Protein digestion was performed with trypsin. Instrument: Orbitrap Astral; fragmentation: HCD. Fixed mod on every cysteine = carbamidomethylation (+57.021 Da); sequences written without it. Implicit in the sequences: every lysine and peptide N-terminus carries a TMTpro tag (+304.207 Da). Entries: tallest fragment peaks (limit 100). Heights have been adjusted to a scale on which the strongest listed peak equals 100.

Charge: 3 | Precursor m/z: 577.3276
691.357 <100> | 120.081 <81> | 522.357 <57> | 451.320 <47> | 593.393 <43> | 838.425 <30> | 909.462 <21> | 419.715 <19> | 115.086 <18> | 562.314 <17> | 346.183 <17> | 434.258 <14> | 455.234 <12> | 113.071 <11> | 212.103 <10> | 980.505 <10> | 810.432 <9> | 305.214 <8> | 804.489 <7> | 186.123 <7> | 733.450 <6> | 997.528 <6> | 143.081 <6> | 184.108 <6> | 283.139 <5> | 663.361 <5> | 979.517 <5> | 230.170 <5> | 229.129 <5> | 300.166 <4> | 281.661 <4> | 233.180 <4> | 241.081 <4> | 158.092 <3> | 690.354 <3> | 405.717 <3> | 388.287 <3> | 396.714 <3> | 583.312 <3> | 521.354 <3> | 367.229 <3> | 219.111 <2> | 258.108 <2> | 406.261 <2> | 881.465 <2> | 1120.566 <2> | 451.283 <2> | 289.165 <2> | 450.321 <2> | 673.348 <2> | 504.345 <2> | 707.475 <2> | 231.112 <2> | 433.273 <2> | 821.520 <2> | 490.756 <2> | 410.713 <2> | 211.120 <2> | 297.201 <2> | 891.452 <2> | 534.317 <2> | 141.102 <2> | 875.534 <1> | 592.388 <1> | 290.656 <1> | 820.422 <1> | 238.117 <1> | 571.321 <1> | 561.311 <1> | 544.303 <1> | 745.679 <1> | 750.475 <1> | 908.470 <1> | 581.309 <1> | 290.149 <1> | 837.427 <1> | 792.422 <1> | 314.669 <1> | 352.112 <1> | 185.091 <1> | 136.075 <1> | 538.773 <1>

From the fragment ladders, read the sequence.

The precursor has m/z 577.3276 and charge 3+, which gives a neutral mass of 1728.961 Da.

y series read C-terminus first; origin at water plus a proton (19.018):
y1 451.320: +432.302 = K(+304.21)
y2 522.357: +71.037 = A
y3 593.393: +71.036 = A
y4 750.475: +157.082 = R(+0.98)
y5 821.520: +71.045 = A
Last y -> MH+ (whole peptide): 908.45 = a stretch that the mass alone does not identify

b ions read from the N-terminal end; the starting point is a proton (1.007):
b1 434.258: +433.251 = E with the terminal +304.21
b2 562.314: +128.056 = Q
b3 691.357: +129.043 = E
b4 838.425: +147.068 = F
b5 909.462: +71.037 = A
b6 980.505: +71.043 = A

The peptide that matches is EQEFAAR[Deamidated]AAK, with a calculated mass of 1728.966 Da.

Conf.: 90%
Assigned peaks: y1 451.320 | y2 522.357 | y3 593.393 | y3++ 297.201 | y4 750.475 | y5 821.520 | b1 434.258 | b2 562.314 | b3 691.357 | b4 838.425 | b5 909.462 | b6 980.505 | y2-H2O 504.345 | y4-NH3 733.450 | y4-NH3++ 367.229 | y5-NH3 804.489 | y6-NH3 875.534 | b2-H2O 544.303 | b3-H2O 673.348 | b4-H2O 820.422 | b5-H2O 891.452 | b7-NH3 1120.566 | a1 406.261 | a2 534.317 | a3 663.361 | a4 810.432 | a5 881.465 | parent-H2O+++ 571.321 | internal-AA-CO 115.086 | internal-AA 143.081 | internal-FA 219.111 | internal-AR[Deamidated] 229.129 | internal-QE 258.108 | internal-FAA 290.149 | internal-AAR[Deamidated] 300.166 | imm F 120.081 | cleaved tag 305.214